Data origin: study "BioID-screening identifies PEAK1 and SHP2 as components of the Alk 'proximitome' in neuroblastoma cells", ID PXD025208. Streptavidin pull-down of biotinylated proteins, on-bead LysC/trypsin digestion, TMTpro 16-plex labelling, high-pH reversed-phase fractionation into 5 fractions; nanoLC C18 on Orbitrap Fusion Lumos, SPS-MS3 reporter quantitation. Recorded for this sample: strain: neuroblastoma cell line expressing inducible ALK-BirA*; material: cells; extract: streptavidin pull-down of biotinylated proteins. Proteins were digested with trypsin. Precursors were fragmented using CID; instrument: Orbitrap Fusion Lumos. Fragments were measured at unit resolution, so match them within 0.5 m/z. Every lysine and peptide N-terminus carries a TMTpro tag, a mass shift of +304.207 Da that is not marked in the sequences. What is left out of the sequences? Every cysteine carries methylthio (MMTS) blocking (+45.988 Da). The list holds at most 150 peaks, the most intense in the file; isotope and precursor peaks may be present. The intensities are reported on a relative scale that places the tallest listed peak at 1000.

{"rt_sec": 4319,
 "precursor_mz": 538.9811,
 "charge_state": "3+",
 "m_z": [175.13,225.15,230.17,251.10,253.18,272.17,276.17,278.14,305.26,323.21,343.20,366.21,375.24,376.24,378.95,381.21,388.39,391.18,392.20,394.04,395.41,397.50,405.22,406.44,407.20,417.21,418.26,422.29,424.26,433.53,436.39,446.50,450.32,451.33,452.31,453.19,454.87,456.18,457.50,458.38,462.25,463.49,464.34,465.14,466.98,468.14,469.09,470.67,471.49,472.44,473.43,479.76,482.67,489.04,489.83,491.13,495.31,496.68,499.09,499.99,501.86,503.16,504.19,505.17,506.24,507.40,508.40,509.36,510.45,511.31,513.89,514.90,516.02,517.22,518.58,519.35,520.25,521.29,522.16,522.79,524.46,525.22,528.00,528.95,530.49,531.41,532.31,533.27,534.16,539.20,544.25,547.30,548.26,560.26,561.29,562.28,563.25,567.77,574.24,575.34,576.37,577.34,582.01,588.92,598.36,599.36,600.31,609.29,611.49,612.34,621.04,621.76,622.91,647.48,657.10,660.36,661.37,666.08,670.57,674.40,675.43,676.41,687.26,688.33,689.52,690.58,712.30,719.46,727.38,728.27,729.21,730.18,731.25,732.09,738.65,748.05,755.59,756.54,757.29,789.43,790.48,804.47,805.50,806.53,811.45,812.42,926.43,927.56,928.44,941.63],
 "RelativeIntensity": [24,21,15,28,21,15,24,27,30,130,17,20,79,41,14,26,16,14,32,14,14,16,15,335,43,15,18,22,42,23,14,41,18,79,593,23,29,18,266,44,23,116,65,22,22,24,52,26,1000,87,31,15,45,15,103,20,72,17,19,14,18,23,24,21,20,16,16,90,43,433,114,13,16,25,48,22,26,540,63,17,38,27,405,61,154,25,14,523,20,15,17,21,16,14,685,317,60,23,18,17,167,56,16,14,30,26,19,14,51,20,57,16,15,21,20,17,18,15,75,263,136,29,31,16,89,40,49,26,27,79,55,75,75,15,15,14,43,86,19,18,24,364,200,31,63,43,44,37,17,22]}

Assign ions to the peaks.
175.13: y1 | 276.17: y2 | 375.24: y3 | 561.29: y4 | 674.40: y5 | 811.45: y6 | 406.44: y6 2+ | 926.43: y7 | 392.20: b1 | 576.37: b3 | 689.52: b4 | 804.47: b5 | 941.63: b6 | 471.49: b6 2+ | 528.00: b7 2+ | 511.31: y8-H2O 2+ | 463.49: b2 or y7 2+ | 533.27: parent-H2O 3+ | 562.28: y4 13C | 577.34: b3 13C | 675.43: y5 13C | 690.58: b4 13C | 805.50: b5 13C | 812.42: y6 13C

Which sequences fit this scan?
SALLDHIWVTR - 99%

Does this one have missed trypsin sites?
None were missed.